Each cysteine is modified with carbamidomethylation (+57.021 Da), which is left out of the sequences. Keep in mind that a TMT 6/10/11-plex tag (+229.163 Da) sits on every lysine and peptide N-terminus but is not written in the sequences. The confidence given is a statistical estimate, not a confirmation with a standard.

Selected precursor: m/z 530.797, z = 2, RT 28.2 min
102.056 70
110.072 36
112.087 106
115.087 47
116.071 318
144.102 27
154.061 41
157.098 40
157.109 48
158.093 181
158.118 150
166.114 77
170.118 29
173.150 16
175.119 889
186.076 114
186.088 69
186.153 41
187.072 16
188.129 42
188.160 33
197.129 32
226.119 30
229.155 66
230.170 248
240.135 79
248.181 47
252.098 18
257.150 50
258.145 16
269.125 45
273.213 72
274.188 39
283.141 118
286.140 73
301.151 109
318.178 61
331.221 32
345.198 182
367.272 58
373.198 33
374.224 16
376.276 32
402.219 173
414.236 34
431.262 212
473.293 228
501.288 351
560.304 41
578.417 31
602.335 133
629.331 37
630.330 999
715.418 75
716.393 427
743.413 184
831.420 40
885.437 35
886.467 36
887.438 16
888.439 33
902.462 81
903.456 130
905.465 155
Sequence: DGVEIE[Methyl]R (confidence 90%)
Modifications: methylation on E6
Chemical formula: C42[13C]4H78N11[15N]O16
Calculated mass: 1059.5763 Da
Bond coverage: 6 of 6
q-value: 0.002
Organism: Mus musculus
Neutral mass: 1059.579 Da
Order taken from the database: none
Fragment ions: 102.06: Imm-E, 112.09: Imm-R-NH3, 157.10: int. GV, 157.11: y1-H2O, 158.09: y1-NH3, 175.12: y1, 229.16: int. IE[Methyl]-CO, 230.17: intact tag, 257.15: int. IE[Methyl], 286.14: int. GVE, 301.15: y2-NH3, 318.18: y2, 345.20: b1, 374.22: a2, 402.22: b2, 414.24: y3-NH3, 431.26: y3, 473.29: a3, 501.29: b3, 560.30: y4, 602.34: a4, 630.33: b4, 715.42: a5, 716.39: y6, 743.41: b5, 886.47: b6

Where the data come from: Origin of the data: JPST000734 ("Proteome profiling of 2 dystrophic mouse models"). Biological source: Mus musculus. Sample conditions: strain: C57BL/6 background; material: tibialis anterior muscle; health: mixed: healthy and Duchenne muscular dystrophy models; time: 80 weeks of age; multiplexed genotypes: wild type, mdx, mdx52 (3 mice each); fraction: IEF fraction 31. Enzymatic digestion was performed using trypsin. The instrument was Q Exactive, and the fragmentation method was HCD.